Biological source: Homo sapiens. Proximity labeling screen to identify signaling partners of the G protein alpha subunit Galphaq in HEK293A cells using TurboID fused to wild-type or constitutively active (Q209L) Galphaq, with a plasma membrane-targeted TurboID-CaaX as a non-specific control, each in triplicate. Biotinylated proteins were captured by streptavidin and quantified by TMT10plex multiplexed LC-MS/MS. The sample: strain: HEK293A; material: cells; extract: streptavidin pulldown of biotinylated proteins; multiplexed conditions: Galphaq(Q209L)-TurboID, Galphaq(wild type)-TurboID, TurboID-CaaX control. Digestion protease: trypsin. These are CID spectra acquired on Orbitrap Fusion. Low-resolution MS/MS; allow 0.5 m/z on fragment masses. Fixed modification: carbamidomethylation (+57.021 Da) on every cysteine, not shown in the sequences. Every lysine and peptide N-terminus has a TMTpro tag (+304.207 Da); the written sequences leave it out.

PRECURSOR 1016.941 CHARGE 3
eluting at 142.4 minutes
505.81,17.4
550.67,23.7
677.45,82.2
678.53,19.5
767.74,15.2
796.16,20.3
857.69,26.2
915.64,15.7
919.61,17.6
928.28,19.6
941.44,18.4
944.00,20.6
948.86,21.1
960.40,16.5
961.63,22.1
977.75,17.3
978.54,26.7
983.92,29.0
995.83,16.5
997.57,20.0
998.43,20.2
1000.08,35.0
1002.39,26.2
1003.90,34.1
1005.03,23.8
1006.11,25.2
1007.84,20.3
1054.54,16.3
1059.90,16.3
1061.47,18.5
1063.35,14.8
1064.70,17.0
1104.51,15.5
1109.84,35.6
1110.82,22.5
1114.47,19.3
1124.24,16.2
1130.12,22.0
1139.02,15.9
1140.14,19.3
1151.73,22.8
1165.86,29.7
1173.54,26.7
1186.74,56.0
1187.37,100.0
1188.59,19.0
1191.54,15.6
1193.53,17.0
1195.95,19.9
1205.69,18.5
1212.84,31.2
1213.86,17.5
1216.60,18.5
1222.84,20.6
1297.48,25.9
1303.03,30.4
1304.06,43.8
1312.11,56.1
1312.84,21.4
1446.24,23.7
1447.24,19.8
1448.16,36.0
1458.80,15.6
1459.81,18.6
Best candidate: MTYQSIAIVFGPTLLKPEK
Estimated probability: 99%
Modifications: only the fixed ones; Chemical formula: C124[13C]21H237N25[15N]6O36S; Backbone bonds with an ion: 8 of 18; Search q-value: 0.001; Protein: Rho GTPase-activating protein 12 (ARHGAP12, Q8IWW6); Measured neutral mass: 3047.801 Da
Interpreted peaks:
505.81,17.4 "unknown"
550.67,23.7 "unknown"
677.45,82.2 "y3"
678.53,19.5 "y3 iso1"
767.74,15.2 "y8 2+"
796.16,20.3 "y9 2+"
857.69,26.2 "b13 2+"
915.64,15.7 "b5"
919.61,17.6 "unknown"
928.28,19.6 "unknown"
941.44,18.4 "unknown"
944.00,20.6 "unknown"
948.86,21.1 "unknown"
960.40,16.5 "unknown"
961.63,22.1 "unknown"
977.75,17.3 "unknown"
978.54,26.7 "unknown"
983.92,29.0 "unknown"
995.83,16.5 "unknown"
997.57,20.0 "unknown"
998.43,20.2 "unknown"
1000.08,35.0 "unknown"
1002.39,26.2 "unknown"
1003.90,34.1 "unknown"
1005.03,23.8 "unknown"
1006.11,25.2 "unknown"
1007.84,20.3 "unknown"
1054.54,16.3 "unknown"
1059.90,16.3 "unknown"
1061.47,18.5 "unknown"
1063.35,14.8 "unknown"
1064.70,17.0 "unknown"
1104.51,15.5 "unknown"
1109.84,35.6 "y4"
1110.82,22.5 "y4 iso1"
1114.47,19.3 "unknown"
1124.24,16.2 "unknown"
1130.12,22.0 "unknown"
1139.02,15.9 "unknown"
1140.14,19.3 "unknown"
1151.73,22.8 "unknown"
1165.86,29.7 "unknown"
1173.54,26.7 "unknown"
1186.74,56.0 "b16 2+"
1187.37,100.0 "unknown"
1188.59,19.0 "unknown"
1191.54,15.6 "unknown"
1193.53,17.0 "unknown"
1195.95,19.9 "unknown"
1205.69,18.5 "unknown"
1212.84,31.2 "b8"
1213.86,17.5 "b8 iso1"
1216.60,18.5 "unknown"
1222.84,20.6 "y5"
1297.48,25.9 "unknown"
1303.03,30.4 "unknown"
1304.06,43.8 "unknown"
1312.11,56.1 "unknown"
1312.84,21.4 "unknown"
1446.24,23.7 "unknown"
1447.24,19.8 "unknown"
1448.16,36.0 "unknown"
1458.80,15.6 "b10"
1459.81,18.6 "unknown"